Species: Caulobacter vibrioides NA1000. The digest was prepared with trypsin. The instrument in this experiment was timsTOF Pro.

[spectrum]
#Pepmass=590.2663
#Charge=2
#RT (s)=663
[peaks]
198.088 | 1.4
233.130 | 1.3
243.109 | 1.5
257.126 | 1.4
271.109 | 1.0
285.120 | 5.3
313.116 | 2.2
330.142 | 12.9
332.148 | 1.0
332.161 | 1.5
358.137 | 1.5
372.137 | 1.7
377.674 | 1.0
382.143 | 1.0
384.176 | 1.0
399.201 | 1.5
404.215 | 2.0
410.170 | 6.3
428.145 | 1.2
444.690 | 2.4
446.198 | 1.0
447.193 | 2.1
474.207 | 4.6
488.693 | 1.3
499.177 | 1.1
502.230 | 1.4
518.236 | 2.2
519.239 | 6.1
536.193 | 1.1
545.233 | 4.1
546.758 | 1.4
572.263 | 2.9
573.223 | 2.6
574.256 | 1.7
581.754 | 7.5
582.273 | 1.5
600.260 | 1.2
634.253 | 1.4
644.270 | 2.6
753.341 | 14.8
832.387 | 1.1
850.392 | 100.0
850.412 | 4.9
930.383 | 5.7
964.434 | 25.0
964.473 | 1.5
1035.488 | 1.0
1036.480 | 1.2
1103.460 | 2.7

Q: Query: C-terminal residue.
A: K, that is, lysine.

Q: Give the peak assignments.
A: b3-H2O 198.088, internal GAN 243.109, b4-NH3 313.116, b4 330.142, internal PYA 332.161, y4 404.215, b5-NH3 410.170, y9-NH3^2 474.207, y10^2 518.236, y5 519.239, y11^2 546.758, y6-H2O 572.263, b6-NH3 573.223, p-NH3^2 581.754, b7-NH3 644.270, y7 753.341, y8-H2O 832.387, y8 850.392, y9 964.434, y10 1035.488

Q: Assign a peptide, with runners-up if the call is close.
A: SGANPYADGEAK
Confidence: near certain, 99%
Not ruled out: none in contention